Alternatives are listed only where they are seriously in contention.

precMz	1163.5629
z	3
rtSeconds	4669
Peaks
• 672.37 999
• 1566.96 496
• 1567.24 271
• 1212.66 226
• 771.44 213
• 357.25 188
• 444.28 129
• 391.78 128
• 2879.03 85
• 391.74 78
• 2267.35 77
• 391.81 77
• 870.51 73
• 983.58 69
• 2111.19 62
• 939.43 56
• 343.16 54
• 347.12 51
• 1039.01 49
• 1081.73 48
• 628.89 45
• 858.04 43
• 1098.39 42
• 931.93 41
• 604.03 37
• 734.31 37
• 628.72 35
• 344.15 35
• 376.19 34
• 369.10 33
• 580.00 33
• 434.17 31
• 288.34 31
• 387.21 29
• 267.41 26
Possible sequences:
1. NSPDFGAHLPSYTDDLDFNGINDLVVPMSPIK 0.90
Explained intensity: 52%
Bond coverage: 8 of 31
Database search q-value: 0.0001
Neutral mass: 3487.667 Da
Stretches of unproven order: N1-L9, P10-I21, N22-D23, P27-M28, P30-K32
Peak identities: 343.16 -> int(IND), 344.15 -> int(DDL), 357.25 -> y3, 434.17 -> int(DFNG), 444.28 -> y4, 672.37 -> y6, 771.44 -> y7, 870.51 -> y8, 939.43 -> b9, 983.58 -> y9, 1212.66 -> y11

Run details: The sample was obtained from Schistosoma mansoni. Sample details: material: esophageal fragment; time: adult, 45 days after mouse infection. Proteins were digested with trypsin.